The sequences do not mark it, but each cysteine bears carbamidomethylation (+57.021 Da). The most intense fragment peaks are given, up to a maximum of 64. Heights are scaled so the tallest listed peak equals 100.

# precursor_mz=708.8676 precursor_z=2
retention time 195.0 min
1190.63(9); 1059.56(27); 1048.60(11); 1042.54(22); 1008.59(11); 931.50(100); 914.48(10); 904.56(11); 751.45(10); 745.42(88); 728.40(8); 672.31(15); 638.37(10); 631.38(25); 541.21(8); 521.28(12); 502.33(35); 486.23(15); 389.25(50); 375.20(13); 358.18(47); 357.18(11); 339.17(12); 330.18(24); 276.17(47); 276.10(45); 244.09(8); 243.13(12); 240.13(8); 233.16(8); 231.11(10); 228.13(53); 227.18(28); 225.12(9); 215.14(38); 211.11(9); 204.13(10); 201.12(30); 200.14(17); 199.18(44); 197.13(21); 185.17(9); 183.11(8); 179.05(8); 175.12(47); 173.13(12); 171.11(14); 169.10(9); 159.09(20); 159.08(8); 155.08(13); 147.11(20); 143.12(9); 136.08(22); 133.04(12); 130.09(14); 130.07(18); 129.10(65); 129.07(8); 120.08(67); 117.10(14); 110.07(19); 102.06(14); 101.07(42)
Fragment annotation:
931.50 → y7
745.42 → y6
120.08 → Imm-F
228.13 → internal VQ
389.25 → y3
175.12 → y1
358.18 → b3
276.17 → y2
199.18 → internal IL-CO
101.07 → Imm-Q
215.14 → internal LT
502.33 → y4
227.18 → internal IL
1059.56 → y8
631.38 → y5
330.18 → a3
1042.54 → y8-NH3
197.13 → internal LT-H2O
159.09 → Imm-W
200.14 → internal VQ-CO
486.23 → b4
672.31 → b5
102.06 → Imm-E
375.20 → internal FVQ
339.17 → internal NEI-H2O
243.13 → internal EI
521.28 → y8-H2O^2+
357.18 → internal NEI
231.11 → a2
225.12 → internal EI-H2O
244.09 → internal NE
Putative IDs:
1) [Gln->pyro-Glu]-QFVQWNEILTR	0.99
Modifications: cyclisation to pyroglutamate on the N-terminus
Formula: C66H97N17O18
Calculated mass: 1415.7197 Da
Precursor error: +0.6 ppm
Intensity explained: 67%
Backbone bonds with an ion: 8 of 10
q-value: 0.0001
Order not fixed by the main ion series: Q1-V3

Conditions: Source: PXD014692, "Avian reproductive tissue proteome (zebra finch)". Taxon: Taeniopygia guttata. Sample conditions: run type: fraction series; extract: RIPA buffer protein extract, SDS-PAGE in-gel tryptic digest. Digestion of the proteins employed trypsin. Instrument: Q Exactive (fragmentation by HCD).